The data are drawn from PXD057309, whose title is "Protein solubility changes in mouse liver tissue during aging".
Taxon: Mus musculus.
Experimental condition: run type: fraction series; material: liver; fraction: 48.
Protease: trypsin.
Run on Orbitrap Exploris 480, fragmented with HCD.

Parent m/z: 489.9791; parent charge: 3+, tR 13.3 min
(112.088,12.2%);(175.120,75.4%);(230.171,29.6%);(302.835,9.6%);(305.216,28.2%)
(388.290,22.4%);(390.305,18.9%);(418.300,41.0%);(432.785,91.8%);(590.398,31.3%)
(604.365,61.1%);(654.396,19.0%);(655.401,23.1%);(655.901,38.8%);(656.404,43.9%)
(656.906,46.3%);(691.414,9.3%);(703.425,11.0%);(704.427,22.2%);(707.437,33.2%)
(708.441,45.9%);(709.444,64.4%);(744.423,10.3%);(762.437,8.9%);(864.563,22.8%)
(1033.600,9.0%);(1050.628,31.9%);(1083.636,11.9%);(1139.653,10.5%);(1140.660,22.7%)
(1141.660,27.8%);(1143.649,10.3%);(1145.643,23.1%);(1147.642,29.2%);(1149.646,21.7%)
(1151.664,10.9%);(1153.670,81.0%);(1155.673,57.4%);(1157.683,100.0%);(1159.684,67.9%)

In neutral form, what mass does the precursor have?
Subtract 1.00728 from the m/z and multiply the result by 3: 1466.915 Da.

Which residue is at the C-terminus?
R, arginine.

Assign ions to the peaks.
175.120 (y1), 864.563 (y5), 432.785 (y5++), 1050.628 (y7), 418.300 (b1), 604.365 (b3), 762.437 (b5), 590.398 (y2-NH3), 1033.600 (y7-NH3), 744.423 (b5-H2O), 390.305 (a1), 112.088 (imm(R-NH3)), 305.216 (tag ion)

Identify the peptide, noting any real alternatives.
[TMTpro]-IADGTVK[TMTpro]R
Reliability: 0.90
Not ruled out: none found